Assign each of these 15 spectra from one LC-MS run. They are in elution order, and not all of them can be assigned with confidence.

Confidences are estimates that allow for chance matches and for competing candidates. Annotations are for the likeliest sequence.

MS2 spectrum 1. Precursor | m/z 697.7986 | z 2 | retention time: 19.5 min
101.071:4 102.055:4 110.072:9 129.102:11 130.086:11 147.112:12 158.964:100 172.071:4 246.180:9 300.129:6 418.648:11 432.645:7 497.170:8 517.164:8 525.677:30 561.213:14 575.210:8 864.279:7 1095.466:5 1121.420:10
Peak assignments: no assignments
Best hit: no reliable match
Neutral mass: 1393.583 Da

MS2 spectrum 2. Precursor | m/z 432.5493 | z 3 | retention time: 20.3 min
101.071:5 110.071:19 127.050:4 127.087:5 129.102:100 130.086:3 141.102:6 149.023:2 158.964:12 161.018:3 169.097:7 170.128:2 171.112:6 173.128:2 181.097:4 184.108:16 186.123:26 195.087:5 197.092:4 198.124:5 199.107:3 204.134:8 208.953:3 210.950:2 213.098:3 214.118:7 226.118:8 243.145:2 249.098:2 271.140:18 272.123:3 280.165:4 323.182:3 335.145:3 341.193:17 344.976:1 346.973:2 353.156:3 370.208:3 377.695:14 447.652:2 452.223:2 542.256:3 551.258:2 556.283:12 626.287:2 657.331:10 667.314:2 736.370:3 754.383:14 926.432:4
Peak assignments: y2 204.134 | y3 341.193 | y5 556.283 | y6 657.331 | y7 754.383 | y7++ 377.695 | y9 926.432 | b2 271.140 | b3 370.208 | b5 542.256 | y1-NH3 130.086 | y2-H2O 186.123 | y3-H2O 323.182 | y4-NH3 452.223 | y7-H2O 736.370 | a1 129.102 | a2 243.145 | int. PT-CO 171.112 | int. PT-H2O 181.097 | int. HG 195.087 | int. PT 199.107 | int. NV 214.118 | int. VGD 272.123 | int. SQH-H2O 335.145 | int. SQH 353.156 | int. PTSQH 551.258 | imm Q 101.071 | imm H 110.071
Best hit: (cam)-VNVGDPTSQHGK [fair, 65%]
Neutral mass: 1294.626 Da

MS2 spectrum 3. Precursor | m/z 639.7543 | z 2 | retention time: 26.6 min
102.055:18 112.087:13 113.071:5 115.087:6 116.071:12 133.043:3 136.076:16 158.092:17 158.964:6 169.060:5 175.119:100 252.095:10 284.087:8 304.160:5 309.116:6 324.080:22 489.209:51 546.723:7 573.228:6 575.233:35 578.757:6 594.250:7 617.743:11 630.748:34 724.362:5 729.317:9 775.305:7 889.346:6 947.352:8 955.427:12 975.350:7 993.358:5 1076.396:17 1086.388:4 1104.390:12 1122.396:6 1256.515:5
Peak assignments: no assignments
Best hit: unassigned
Neutral mass: 1277.494 Da

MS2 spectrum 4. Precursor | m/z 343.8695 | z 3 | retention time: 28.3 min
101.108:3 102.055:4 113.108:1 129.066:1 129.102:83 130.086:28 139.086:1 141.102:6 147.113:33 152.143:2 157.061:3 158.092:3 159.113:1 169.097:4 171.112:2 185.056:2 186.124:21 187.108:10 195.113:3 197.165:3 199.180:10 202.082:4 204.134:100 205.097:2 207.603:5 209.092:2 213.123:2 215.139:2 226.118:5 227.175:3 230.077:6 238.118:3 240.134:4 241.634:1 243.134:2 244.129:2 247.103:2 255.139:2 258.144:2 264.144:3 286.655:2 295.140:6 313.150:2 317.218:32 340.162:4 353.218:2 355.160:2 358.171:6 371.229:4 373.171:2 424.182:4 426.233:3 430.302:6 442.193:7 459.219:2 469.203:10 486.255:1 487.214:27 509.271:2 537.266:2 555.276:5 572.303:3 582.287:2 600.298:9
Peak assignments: y1 147.113 | y2 204.134 | y3 317.218 | y3++ 159.113 | y4 430.302 | b2 230.077 | b3 358.171 | b4 487.214 | b5 600.298 | y1-H2O 129.102 | y1-NH3 130.086 | y2-H2O 186.124 | y2-NH3 187.108 | b3-H2O 340.162 | b4-H2O 469.203 | b5-H2O 582.287 | a2 202.082 | a4 459.219 | a5 572.303 | int. IG 171.112 | int. LL-CO 199.180 | int. EL-CO 215.139 | int. LL 227.175 | int. KE-H2O 240.134 | int. EL 243.134 | int. DK 244.129 | int. KE 258.144 | int. KEL-H2O 353.218 | int. DKE-H2O 355.160 | int. KEL 371.229 | int. DKE 373.171 | int. DKEL 486.255 | imm K 101.108 | imm E 102.055
Best hit: (cam)-GDKELLIGK [fair, 75%]
Neutral mass: 1028.587 Da

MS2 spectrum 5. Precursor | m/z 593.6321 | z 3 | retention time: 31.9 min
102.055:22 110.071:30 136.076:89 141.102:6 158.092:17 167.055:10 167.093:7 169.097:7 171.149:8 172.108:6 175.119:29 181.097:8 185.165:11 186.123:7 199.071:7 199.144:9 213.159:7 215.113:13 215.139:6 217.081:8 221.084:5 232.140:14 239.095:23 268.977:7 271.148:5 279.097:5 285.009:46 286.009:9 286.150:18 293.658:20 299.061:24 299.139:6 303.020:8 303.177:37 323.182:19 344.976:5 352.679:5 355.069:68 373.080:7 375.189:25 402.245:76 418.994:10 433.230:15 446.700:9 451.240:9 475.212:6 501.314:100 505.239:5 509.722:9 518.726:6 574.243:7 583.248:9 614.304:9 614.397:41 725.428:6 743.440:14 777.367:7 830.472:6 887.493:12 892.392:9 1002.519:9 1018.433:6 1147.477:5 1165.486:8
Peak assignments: y1 175.119 | y2 232.140 | y3 303.177 | y4 402.245 | y5 501.314 | y6 614.397 | y7 743.440 | y8 830.472 | y9 887.493 | y10 1002.519 | b2 323.182 | b3 451.240 | b4 614.304 | b5 777.367 | b6 892.392 | b6++ 446.700 | b7++ 475.212 | b8++ 518.726 | b9 1165.486 | b9++ 583.248 | y1-NH3 158.092 | y2-NH3 215.113 | y3-NH3 286.150 | y7-H2O 725.428 | b3-H2O 433.230 | b4-NH3++ 299.139 | b8-H2O 1018.433 | b8-H2O++ 509.722 | b9-H2O 1147.477 | b9-H2O++ 574.243 | a1 167.093 | int. VV-CO 171.149 | int. IV-CO 185.165 | int. SE-H2O 199.071 | int. VV 199.144 | int. IV 213.159 | int. SE 217.081 | int. YD 279.097 | imm E 102.055 | imm H 110.071 | imm Y 136.076
Best hit: H(cam)KQYYDGSEIVVAGR [speculative, 35%] or (cam)-HKQYYDGSEIVVAGR [speculative, 25%] or HK(cam)QYYDGSEIVVAGR [speculative, 10%]
Same sequence; the site is what is uncertain.
Neutral mass: 1777.874 Da

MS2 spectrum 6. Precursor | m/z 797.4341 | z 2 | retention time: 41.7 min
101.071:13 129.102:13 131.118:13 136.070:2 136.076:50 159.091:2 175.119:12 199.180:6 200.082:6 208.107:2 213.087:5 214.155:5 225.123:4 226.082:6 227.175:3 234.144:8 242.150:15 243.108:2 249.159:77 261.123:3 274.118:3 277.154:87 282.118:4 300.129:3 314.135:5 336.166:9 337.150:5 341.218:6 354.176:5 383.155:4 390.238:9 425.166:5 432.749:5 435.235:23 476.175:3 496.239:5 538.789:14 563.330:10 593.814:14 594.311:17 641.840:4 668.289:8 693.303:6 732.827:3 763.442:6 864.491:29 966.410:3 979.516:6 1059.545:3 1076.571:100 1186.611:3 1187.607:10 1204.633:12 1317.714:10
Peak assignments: y1 175.119 | y3 435.235 | y4 563.330 | y6 763.442 | y7 864.491 | y7++ 432.749 | y8 979.516 | y9 1076.571 | y9++ 538.789 | y10 1204.633 | y11 1317.714 | b2 277.154 | b3 390.238 | y9-NH3 1059.545 | y10-H2O 1186.611 | y10-NH3 1187.607 | y10-H2O++ 593.814 | y10-NH3++ 594.311 | a2 249.159 | int. LI-CO 199.180 | int. PD 213.087 | int. IQ-CO 214.155 | int. LI 227.175 | int. IQ 242.150 | int. PY 261.123 | int. PDT 314.135 | imm Q 101.071 | imm Y 136.076
Best hit: YLIQPDTSIKPYR [firm, 99%]
Bond coverage: 9 of 12; Neutral mass: 1592.854 Da

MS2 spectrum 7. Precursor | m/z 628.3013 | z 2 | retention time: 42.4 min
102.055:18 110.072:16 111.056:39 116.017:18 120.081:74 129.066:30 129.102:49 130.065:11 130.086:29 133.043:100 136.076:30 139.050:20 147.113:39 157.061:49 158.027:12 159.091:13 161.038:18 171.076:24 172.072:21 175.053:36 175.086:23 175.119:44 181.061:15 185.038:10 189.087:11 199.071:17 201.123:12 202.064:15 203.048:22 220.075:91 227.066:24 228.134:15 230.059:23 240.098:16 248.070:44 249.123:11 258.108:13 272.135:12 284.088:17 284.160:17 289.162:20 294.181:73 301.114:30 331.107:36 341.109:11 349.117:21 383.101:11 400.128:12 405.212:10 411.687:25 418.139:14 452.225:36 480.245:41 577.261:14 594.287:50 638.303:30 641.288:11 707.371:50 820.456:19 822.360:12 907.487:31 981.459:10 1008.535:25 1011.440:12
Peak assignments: y1 147.113 | y2 294.181 | y4 480.245 | y5 594.287 | y6 707.371 | y7 820.456 | y8 907.487 | y9 1008.535 | b2 248.070 | b3 349.117 | y1-H2O 129.102 | y1-NH3 130.086 | y3-H2O 405.212 | y5-NH3 577.261 | b2-H2O 230.059 | b3-H2O 331.107 | b4-H2O 418.139 | a1 133.043 | a2 220.075 | int. ST-H2O 171.076 | int. NG 172.072 | int. ST 189.087 | int. SL 201.123 | int. LN 228.134 | int. NGE 301.114 | imm E 102.055 | imm F 120.081
Best hit: C(cam)STSLLNGEFK [firm, 99%]
Bond coverage: 8 of 10; Neutral mass: 1254.588 Da

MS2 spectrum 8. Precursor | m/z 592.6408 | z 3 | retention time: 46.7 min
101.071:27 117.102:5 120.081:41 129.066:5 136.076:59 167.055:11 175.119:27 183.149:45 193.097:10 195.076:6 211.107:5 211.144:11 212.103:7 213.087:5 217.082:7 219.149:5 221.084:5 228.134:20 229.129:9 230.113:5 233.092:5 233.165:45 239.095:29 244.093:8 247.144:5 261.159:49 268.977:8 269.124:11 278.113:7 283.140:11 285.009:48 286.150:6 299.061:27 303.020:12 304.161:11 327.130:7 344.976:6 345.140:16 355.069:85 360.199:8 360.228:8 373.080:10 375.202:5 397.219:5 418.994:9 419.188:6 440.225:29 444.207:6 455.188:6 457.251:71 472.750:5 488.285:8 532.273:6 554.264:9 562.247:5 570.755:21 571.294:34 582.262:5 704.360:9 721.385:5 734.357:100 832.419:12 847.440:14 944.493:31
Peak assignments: y1 175.119 | y3 360.199 | y4 457.251 | y4++ 229.129 | y5 571.294 | y5++ 286.150 | y6 734.357 | y7 847.440 | y8 944.493 | y8++ 472.750 | b2 261.159 | b3 360.228 | b4 488.285 | b6 704.360 | b7 832.419 | y4-NH3 440.225 | y5-NH3 554.264 | a2 233.165 | int. PI-CO 183.149 | int. PI 211.144 | int. NP 212.103 | int. TD 217.082 | int. FV-CO 219.149 | int. VQ 228.134 | int. QT 230.113 | int. DQ 244.093 | int. FV 247.144 | int. NPG 269.124 | int. YN 278.113 | int. PGQ 283.140 | int. QTD-H2O 327.130 | int. QTD 345.140 | int. FVQ 375.202 | int. VQTD 444.207 | imm Q 101.071 | imm F 120.081 | imm Y 136.076
Best hit: IFVQTDQPIYNPGQR [firm, 99%]
Bond coverage: 11 of 14; Neutral mass: 1774.901 Da

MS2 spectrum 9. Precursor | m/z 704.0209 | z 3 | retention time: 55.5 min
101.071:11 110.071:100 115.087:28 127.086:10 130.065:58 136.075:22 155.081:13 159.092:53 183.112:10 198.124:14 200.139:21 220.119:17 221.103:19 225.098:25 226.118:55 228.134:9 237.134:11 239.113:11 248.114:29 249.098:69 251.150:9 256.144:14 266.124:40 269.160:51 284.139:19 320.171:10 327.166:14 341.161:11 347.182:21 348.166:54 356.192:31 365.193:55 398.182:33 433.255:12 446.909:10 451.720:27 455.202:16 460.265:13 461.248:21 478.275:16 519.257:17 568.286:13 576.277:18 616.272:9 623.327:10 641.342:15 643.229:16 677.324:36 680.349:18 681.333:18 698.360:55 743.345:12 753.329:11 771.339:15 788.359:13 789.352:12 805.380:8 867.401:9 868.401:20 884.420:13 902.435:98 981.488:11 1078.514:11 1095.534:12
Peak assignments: y2 269.160 | y3 356.192 | y4 519.257 | y5 576.277 | y6 677.324 | y7 805.380 | y8 902.435 | y8++ 451.720 | b2 266.124 | b3 365.193 | b4 478.275 | b5 641.342 | b6 698.360 | b8 981.488 | b9 1095.534 | y2-H2O 251.150 | y7-NH3 788.359 | y8-H2O 884.420 | b2-H2O 248.114 | b2-NH3 249.098 | b3-H2O 347.182 | b3-NH3 348.166 | b4-H2O 460.265 | b4-NH3 461.248 | b5-H2O 623.327 | b6-H2O 680.349 | b6-NH3 681.333 | b9-NH3 1078.514 | a1 101.071 | int. GP-CO 127.086 | int. GP 155.081 | int. PQ-CO 198.124 | int. NL-CO 200.139 | int. SH 225.098 | int. PQ 226.118 | int. NL 228.134 | int. HV 237.134 | int. PW-CO 256.144 | int. PW 284.139 | int. PQT 327.166 | int. GPW 341.161 | int. PWN 398.182 | int. GPWN 455.202 | imm H 110.071 | imm Y 136.075 | imm W 159.092
Best hit: QHVIYGPWNLPQTGYSHL [firm, 99%]
Bond coverage: 14 of 17; Neutral mass: 2109.041 Da

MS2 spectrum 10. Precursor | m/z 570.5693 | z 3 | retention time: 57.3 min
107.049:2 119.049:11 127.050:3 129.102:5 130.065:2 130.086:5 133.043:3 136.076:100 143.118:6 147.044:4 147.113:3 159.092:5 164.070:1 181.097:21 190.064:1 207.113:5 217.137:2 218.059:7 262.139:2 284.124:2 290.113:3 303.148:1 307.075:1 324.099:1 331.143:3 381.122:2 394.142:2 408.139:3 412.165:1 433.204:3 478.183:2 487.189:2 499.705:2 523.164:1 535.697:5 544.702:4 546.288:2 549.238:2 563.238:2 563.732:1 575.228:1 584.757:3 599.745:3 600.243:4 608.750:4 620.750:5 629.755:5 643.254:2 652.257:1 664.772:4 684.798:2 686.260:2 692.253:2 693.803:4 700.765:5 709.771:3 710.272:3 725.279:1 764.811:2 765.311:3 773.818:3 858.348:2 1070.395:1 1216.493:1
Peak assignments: y1 147.113 | y2 262.139 | y4 433.204 | y5 546.288 | y10 1216.493 | y10++ 608.750 | y12++ 693.803 | y13++ 773.818 | b2 324.099 | b3 381.122 | y1-H2O 129.102 | y1-NH3 130.086 | y10-H2O++ 599.745 | y10-NH3++ 600.243 | y12-H2O++ 684.798 | y13-H2O++ 764.811 | y13-NH3++ 765.311 | int. C(cam)G-CO 190.064 | int. C(cam)G 218.059 | int. C(cam)GL 331.143 | imm C(cam) 133.043 | imm Y 136.076 | imm W 159.092
Best hit: YC(cam)GLPGEYWLGNDK plus a calcium ion in place of two protons (+37.947 Da), site not determined [good, 90%]
Neutral mass: 1708.686 Da

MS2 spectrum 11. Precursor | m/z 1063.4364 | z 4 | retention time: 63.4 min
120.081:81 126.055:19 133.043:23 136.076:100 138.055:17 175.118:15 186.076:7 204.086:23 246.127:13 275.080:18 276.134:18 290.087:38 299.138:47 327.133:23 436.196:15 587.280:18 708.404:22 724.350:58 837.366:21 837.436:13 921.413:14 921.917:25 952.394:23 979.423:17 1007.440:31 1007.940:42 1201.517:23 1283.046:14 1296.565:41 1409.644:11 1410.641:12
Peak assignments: y1 175.118 | y3 436.196 | y6 837.366 | y7 952.394 | y10 1296.565 | y11 1409.644 | y15++ 921.413 | y17++ 1007.440 | b2 327.133 | a2 299.138 | int. GGC(cam) 275.080 | int. FQ 276.134 | imm F 120.081 | imm C(cam) 133.043 | imm Y 136.076 | y15++ 13C 921.917 | y17++ 13C 1007.940 | y11 13C 1410.641
Best hit: YYYNGASMAC(cam)ETFQYGGC(cam)LGN(deam)GNNFISEKDC(cam)LQTC(cam)R picked at isotope +1 [fair, 75%] or YYYN(deam)GASMAC(cam)ETFQYGGC(cam)LGNGNNFISEKDC(cam)LQTC(cam)R picked at isotope +1 [speculative, 5%]
Neutral mass: 4249.716 Da (M+1 peak)

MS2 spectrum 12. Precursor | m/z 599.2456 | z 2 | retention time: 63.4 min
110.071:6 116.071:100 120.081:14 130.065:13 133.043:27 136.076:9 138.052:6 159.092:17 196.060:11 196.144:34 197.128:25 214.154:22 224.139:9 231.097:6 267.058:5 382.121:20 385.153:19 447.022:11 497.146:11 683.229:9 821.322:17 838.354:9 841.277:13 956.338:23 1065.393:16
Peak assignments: y1 116.071 | y2 231.097 | y4 497.146 | y5 683.229 | y7 956.338 | b6 838.354 | b2-H2O 224.139 | b3-NH3 385.153 | b6-NH3 821.322 | b8-NH3 1065.393 | a2 214.154 | int. D(na)E 267.058 | imm C(cam) 133.043 | imm W 159.092
Best hit: QLC(cam)LWDEDP with a sodium ion in place of a proton (+21.982 Da) (unlocalised) [good, 90%]
Neutral mass: 1196.477 Da

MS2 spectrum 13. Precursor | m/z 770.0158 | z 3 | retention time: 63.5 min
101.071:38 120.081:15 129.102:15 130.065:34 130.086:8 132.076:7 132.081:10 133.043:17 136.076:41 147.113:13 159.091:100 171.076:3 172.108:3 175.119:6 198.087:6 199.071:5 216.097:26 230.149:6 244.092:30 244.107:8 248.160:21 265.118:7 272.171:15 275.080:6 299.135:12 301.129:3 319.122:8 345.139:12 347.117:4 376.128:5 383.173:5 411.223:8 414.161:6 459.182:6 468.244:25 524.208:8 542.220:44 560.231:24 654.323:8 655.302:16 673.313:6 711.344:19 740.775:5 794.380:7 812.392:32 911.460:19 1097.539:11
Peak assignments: y1 147.113 | y2 248.160 | y3 411.223 | y4 468.244 | y5 654.323 | y6 711.344 | y7 812.392 | y8 911.460 | y9 1097.539 | b2 244.092 | b3 345.139 | b4 459.182 | b5 560.231 | b6 673.313 | y1-H2O 129.102 | y1-NH3 130.086 | y2-H2O 230.149 | y7-H2O 794.380 | b5-H2O 542.220 | b6-H2O 655.302 | a1 101.071 | a2 216.097 | int. GW 244.107 | int. YT 265.118 | int. NC(cam) 275.080 | int. GWG 301.129 | int. C(cam)W-CO 319.122 | int. C(cam)W 347.117 | int. TNC(cam) 376.128 | imm C(cam) 133.043 | imm Y 136.076 | imm W 159.091
Best hit: (cam)-ADTNTIYTNC(cam)WVTGWGYTK [fair, 70%]
Neutral mass: 2307.026 Da

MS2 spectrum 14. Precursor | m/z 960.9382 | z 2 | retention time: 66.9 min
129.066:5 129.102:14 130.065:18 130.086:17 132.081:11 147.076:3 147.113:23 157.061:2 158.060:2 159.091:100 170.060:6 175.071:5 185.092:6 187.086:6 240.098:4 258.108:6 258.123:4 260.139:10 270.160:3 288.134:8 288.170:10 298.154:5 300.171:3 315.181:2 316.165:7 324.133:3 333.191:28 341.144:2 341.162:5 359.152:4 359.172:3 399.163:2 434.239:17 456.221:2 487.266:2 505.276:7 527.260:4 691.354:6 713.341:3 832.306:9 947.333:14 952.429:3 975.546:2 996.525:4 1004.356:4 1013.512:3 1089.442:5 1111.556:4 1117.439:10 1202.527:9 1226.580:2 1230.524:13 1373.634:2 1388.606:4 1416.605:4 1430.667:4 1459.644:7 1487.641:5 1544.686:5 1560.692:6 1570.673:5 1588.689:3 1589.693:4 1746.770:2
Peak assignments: y1 147.113 | y2 333.191 | y3 434.239 | y4 505.276 | y5 691.354 | y10 1226.580 | y12 1430.667 | b2 175.071 | b8 832.306 | b9 947.333 | b10 1004.356 | b11 1117.439 | b12 1230.524 | b13 1416.605 | b14 1487.641 | b15 1588.689 | y1-H2O 129.102 | y1-NH3 130.086 | y2-H2O 315.181 | y2-NH3 316.165 | y4-H2O 487.266 | b2-H2O 157.061 | b3-H2O 258.108 | b4-H2O 359.152 | b15-H2O 1570.673 | a2 147.076 | a11 1089.442 | a12 1202.527 | a13 1388.606 | a14 1459.644 | a15 1560.692 | precursor-NH3++ 952.429 | int. WA 258.123 | int. TW-CO 260.139 | int. TW 288.134 | int. IW 300.171 | int. WAT-H2O 341.162 | int. WAT 359.172 | imm W 159.091 | b15 13C 1589.693
Best hit: SSTTNGFDDGIIWATWK + a sodium ion in place of a proton (+21.982 Da) (site open) [good, 90%]
Neutral mass: 1919.862 Da

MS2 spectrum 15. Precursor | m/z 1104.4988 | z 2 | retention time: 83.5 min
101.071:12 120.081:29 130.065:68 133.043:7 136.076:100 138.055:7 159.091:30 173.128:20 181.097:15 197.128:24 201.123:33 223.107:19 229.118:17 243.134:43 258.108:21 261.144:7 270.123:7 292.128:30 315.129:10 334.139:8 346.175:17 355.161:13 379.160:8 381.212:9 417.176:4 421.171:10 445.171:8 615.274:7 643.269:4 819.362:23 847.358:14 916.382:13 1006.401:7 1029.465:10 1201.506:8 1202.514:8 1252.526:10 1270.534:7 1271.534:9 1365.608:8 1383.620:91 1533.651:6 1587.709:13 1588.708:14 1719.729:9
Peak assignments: y7 916.382 | y8 1029.465 | y12 1383.620 | y14 1587.709 | b2 201.123 | y12-H2O 1365.608 | b3-H2O 346.175 | a2 173.128 | int. EI 243.134 | int. QE 258.108 | int. YQ 292.128 | int. QEG 315.129 | int. EGF 334.139 | int. PGAE 355.161 | int. SYQ 379.160 | int. YQE 421.171 | imm Q 101.071 | imm F 120.081 | imm C(cam) 133.043 | imm Y 136.076 | imm W 159.091 | y14 13C 1588.708
Best hit: LSYQEGFPGAEISC(cam)WTVEI + a sodium ion in place of a proton (+21.982 Da) (site open) [tentative, 40%]
Neutral mass: 2206.983 Da

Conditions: Source species: Mus musculus. The study used heparin affinity proteomics to identify heparin-binding proteins in pancreas and plasma of normal mice and mice with caerulein-induced acute pancreatitis. This dataset covers the heparin-bound fraction of plasma from normal mice and mice with acute pancreatitis. Citrated plasma diluted, heparin affinity chromatography, 2 M NaCl eluate adsorbed on StrataClean beads, on-bead trypsin digestion, yeast enolase spike; nanoLC C18 2 h gradient, Q Exactive top10 data-dependent acquisition, Top3 label-free quantification. Conditions of this sample: strain: CD1; material: plasma; extract: heparin-bound fraction; health: normal pancreas. Protease for the digest: trypsin. The experiment used Q Exactive as its mass spectrometer.